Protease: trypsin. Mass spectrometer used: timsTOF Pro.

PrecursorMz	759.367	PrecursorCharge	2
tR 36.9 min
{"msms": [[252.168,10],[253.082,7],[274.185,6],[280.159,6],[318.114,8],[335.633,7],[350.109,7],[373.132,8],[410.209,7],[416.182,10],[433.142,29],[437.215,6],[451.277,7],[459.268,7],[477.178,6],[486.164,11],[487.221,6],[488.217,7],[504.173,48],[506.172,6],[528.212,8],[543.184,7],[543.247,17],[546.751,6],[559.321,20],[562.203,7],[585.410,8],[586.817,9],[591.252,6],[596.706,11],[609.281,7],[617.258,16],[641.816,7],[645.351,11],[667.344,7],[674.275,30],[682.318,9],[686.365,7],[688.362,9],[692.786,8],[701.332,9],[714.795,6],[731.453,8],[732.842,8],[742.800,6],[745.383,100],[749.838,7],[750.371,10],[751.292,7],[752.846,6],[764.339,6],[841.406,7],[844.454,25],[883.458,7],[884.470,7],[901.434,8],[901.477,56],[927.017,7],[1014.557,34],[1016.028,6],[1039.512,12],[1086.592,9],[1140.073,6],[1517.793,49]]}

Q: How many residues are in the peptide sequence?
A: Its length is 15 residues.

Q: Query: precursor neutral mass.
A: Using (m/z − 1.00728) × 2, the mass is 1516.719 Da.

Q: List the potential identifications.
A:
  DAMDALGVGEGEVVR - firm

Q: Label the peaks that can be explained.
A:
274.185 y2
559.321 y5
688.362 y6
745.383 y7
844.454 y8
901.477 y9
1014.557 y10
318.114 b3
433.142 b4
504.173 b5
617.258 b6
674.275 b7
883.458 y9-18
486.164 b5-18
750.371 prec-18^2+

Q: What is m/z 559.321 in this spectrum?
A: The identity of the m/z 559.321 peak is y5: the last 5 residues (GEVVR), charge 1+.

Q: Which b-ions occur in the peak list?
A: b3, b4, b5, b6 and b7.

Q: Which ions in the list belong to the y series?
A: y2, y5, y6, y7, y8, y9 and y10.

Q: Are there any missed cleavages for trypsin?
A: None were missed.